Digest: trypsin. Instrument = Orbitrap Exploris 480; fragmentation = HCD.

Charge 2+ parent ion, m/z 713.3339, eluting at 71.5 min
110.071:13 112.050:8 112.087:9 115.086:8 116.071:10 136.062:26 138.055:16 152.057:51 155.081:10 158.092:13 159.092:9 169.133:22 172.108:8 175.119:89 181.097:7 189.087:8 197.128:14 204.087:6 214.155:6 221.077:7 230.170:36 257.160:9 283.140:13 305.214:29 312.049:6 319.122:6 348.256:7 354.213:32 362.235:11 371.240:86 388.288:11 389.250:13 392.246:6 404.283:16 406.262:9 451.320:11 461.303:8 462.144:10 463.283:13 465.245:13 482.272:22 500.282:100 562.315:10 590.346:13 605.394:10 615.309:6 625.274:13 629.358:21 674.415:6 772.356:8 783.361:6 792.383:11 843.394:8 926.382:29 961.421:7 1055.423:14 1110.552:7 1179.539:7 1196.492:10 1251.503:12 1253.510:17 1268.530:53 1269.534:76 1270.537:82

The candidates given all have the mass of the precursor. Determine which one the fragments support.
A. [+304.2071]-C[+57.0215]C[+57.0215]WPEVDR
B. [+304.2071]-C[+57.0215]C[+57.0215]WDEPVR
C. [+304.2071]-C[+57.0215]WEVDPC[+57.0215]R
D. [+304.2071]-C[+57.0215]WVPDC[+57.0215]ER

B
b and y ions that find a matching peak: 5 for A, 9 for B, 3 for C and 3 for D.

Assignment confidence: 99%
Fragment assignments: 500.282 (y4) | 175.119 (y1) | 371.240 (y3) | 354.213 (y3-NH3) | 926.382 (b4) | 305.214 (cleaved tag) | 482.272 (y4-H2O) | 1055.423 (b5) | 625.274 (b2) | 465.245 (b1) | 158.092 (y1-NH3) | 462.144 (int. C[+57.0215]WD) | 159.092 (imm(W)) | 257.160 (y2-NH3) | 112.087 (imm(R-NH3)) | 961.421 (y7) | 615.309 (y5) | 783.361 (a3)